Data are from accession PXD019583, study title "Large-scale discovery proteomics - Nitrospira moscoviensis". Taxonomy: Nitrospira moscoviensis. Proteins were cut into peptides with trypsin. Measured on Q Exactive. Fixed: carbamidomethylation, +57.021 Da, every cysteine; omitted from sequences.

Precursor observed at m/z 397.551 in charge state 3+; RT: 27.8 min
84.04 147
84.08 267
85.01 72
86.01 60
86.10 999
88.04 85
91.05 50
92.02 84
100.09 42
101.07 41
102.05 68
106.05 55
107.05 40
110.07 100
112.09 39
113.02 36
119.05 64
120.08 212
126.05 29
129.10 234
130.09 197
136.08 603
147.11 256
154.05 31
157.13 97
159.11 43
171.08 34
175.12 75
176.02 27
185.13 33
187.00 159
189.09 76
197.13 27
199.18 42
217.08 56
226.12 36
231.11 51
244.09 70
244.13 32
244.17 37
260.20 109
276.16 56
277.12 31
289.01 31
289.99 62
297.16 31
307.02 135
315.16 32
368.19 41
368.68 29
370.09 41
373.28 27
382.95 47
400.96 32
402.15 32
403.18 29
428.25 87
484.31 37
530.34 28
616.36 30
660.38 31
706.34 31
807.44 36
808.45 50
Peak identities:
y1: 147.11
y2: 260.20
y3: 373.28
y5: 616.36
b2: 244.13
b3: 315.16
b4: 428.25
y1-H2O: 129.10
y1-NH3: 130.09
y4-NH3: 484.31
b2-H2O: 226.12
b3-H2O: 297.16
a1: 88.04
immonium Q-NH3: 84.04
immonium K-NH3: 84.08
immonium L/I: 86.10
immonium Q: 101.07
Peptide matches:
1. DKALM(+15.99)DQIIK | very high, 99%
Mods: oxidation on M5; Bonds covered: 7 of 9; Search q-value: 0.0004; Protein: Uncharacterized protein (NITMOv2_4476, A0A0K2GIT2); Protein positions: 136-145; Measured neutral mass: 1189.631 Da; Stretches of unproven order: D1-K2, D6-Q7